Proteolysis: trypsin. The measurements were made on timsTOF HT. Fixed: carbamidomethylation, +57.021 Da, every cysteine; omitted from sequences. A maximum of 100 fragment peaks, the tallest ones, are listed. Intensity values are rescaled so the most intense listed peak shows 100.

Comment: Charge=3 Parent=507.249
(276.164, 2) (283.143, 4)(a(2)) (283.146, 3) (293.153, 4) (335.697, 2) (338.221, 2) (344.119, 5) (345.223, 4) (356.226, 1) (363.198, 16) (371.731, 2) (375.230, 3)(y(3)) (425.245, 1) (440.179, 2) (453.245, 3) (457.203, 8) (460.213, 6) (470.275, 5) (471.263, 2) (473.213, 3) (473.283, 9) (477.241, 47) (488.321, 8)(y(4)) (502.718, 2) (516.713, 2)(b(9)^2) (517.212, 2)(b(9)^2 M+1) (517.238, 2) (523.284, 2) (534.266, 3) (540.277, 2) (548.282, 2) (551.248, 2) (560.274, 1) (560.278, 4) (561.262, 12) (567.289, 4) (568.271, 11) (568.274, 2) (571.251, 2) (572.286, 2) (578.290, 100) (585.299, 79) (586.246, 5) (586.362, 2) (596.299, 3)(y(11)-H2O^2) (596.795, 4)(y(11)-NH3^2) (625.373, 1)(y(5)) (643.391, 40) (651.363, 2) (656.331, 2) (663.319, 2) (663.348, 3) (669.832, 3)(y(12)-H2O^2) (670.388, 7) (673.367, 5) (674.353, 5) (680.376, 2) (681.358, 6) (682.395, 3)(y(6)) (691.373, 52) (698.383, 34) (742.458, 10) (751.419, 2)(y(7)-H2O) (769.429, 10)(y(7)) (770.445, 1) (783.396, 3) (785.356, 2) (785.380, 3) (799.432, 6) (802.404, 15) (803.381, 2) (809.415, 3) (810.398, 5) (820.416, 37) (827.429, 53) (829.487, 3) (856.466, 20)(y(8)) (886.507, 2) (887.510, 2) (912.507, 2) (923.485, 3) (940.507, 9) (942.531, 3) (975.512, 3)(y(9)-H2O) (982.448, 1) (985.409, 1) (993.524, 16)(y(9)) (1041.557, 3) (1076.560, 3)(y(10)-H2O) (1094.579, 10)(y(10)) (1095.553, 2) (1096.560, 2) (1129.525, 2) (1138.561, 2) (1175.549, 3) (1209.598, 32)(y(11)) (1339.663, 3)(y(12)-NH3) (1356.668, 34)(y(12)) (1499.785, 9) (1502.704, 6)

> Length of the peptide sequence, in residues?
Peptide length = 13 residues.

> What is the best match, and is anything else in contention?
- YFDTHSSGHLISR (99%)
Likely co-fragmented peptide: KLNNDIELTNSTR [z=3] - y(3) 363.198, b(4) 470.275, y(4) 477.241, y(5) 578.290, b(5) 585.299, y(6) 691.373, b(6) 698.383, y(7) 820.416, b(7) 827.429, b(8) 940.507, b(9) 1041.557